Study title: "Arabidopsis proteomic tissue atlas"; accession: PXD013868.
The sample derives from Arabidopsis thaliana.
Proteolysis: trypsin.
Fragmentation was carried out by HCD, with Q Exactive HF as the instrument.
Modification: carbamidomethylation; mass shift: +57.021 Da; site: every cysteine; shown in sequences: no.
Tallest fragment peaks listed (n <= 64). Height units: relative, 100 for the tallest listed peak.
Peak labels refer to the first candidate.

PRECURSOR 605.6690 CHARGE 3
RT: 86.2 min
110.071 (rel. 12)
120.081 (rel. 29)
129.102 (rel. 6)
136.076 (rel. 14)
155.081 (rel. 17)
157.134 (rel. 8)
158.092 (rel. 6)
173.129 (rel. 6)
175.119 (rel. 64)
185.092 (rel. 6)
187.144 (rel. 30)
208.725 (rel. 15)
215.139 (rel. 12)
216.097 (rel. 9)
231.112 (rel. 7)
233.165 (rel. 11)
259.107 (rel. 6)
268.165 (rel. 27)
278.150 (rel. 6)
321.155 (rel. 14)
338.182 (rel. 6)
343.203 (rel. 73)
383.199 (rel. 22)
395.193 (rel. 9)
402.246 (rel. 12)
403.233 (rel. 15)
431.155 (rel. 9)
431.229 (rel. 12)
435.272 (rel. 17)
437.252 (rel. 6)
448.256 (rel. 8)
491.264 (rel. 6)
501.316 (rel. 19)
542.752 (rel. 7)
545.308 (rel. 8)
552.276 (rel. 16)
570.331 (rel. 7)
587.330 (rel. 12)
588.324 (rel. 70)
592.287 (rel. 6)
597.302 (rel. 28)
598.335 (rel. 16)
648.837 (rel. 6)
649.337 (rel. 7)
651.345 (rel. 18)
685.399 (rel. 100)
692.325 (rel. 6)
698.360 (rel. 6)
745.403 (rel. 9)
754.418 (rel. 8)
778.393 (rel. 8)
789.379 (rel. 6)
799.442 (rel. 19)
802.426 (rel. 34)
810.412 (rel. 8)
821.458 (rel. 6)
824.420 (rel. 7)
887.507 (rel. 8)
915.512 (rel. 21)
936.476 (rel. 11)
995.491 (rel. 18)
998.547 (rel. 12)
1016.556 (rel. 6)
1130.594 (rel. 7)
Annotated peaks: 175.119 is y1; 402.246 is y3; 501.316 is y4; 685.399 is y6; 343.203 is y6^2; 799.442 is y7; 435.272 is b4; 598.335 is b5; 745.403 is b6; 802.426 is b7; 915.512 is b8; 1016.556 is b9; 1130.594 is b10; 158.092 is y1-NH3; 570.331 is y5-H2O; 998.547 is b9-H2O; 648.837 is b12-H2O^2; 649.337 is b12-NH3^2; 157.134 is a2; 185.092 is int PS; 187.144 is int LT-CO; 215.139 is int LT; 216.097 is int TN; 110.071 is Imm-H; 120.081 is Imm-F; 136.076 is Imm-Y
First choice: ALIHYFGLTNPSVNLR
Conf.: almost certain
Lower-ranked matches: -
Explained intensity: 55%; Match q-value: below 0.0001; Measured neutral mass: 1813.985 Da
Another precursor seems to contribute: QFDGLVDVYR, charge 2, m/z 606.31; its peaks: 338.182 is y2; 437.252 is y3; 552.276 is y4; 651.345 is y5; 936.476 is y8